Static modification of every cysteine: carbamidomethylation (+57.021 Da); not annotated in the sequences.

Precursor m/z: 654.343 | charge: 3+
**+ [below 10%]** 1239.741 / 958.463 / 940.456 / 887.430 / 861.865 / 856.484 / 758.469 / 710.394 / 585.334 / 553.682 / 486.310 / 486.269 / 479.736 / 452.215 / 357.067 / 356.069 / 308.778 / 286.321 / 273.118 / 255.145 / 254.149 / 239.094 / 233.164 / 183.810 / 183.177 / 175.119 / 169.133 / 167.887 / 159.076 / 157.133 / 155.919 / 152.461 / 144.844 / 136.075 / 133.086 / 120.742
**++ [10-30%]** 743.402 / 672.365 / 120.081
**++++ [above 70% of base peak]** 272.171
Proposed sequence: TGNPVMSTVAFLASVVDPR
Confidence in the match: confident, 99%
Also possible: none found
Formula: C86H141N23O27S; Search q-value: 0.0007; Observed mass: 1960.007 Da; Residues whose order the peaks leave open: T1-G2, P4-V9, V16-D17
Explained peaks: y2 (272.171); imm(F) (120.081); y7 (743.402); y6 (672.365); y1 (175.119); y4 (486.269); b10 (958.463); b2 (159.076); y2-17 (255.145); y5 (585.334); b10-18 (940.456); b9 (887.430); b5-17 (452.215); y8 (856.484); b3 (273.118)

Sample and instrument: Peptides were produced with trypsin as the protease. Mass spectrometer: Orbitrap Fusion.